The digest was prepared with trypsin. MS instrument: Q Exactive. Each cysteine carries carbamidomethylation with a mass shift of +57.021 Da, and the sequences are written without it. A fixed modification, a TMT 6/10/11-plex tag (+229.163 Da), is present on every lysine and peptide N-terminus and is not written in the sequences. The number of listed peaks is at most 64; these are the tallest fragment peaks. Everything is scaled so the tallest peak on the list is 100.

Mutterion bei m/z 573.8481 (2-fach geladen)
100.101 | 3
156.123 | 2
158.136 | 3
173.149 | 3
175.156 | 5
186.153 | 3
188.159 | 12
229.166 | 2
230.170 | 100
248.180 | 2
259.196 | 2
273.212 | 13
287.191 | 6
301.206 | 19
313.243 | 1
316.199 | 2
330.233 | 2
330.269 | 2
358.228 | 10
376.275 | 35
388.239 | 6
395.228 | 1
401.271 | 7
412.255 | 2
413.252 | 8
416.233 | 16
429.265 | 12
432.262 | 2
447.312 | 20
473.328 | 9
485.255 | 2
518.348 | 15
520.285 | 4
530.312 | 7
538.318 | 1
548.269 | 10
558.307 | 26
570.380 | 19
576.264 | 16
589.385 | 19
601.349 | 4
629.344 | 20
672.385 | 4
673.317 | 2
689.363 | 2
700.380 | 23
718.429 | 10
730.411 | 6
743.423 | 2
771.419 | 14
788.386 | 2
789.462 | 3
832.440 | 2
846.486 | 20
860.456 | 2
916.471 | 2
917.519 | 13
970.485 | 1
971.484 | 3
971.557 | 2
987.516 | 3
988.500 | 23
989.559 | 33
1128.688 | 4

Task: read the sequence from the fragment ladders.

The precursor at m/z 573.8481, charge 2+, has a neutral mass of 1145.682 Da.

y ions read from the C-terminal end; the starting point is water plus a proton (19.018):
y1 376.275: +357.257 = K(+229.16)
y2 447.312: +71.037 = A
y3 518.348: +71.036 = A
y4 589.385: +71.037 = A
y5 718.429: +129.044 = E
y6 789.462: +71.033 = A
y7 846.486: +57.024 = G
What remains between the final y ion and the whole peptide (MH+)? 300.20 = A with the terminal +229.16

Series: b; read from: N-terminus; start: a proton (1.007):
b1 301.206: +300.199 = A with the terminal +229.16
b2 358.228: +57.022 = G
b3 429.265: +71.037 = A
b4 558.307: +129.042 = E
b5 629.344: +71.037 = A
b6 700.380: +71.036 = A
b7 771.419: +71.039 = A
Between the last b ion and the whole peptide (MH+ - H2O): 357.26 = K(+229.16)

The sequence assigned to this spectrum is AGAEAAAK, and its computed mass is 1145.681 Da.

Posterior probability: 99%
Explained peaks:
230.170  intact tag
273.212  a1
301.206  b1
330.233  a2
358.228  b2
376.275  y1
401.271  a3
429.265  b3
447.312  y2
518.348  y3
530.312  a4
558.307  b4
589.385  y4
601.349  a5
629.344  b5
672.385  a6
700.380  b6
718.429  y5
743.423  a7
771.419  b7
789.462  y6
846.486  y7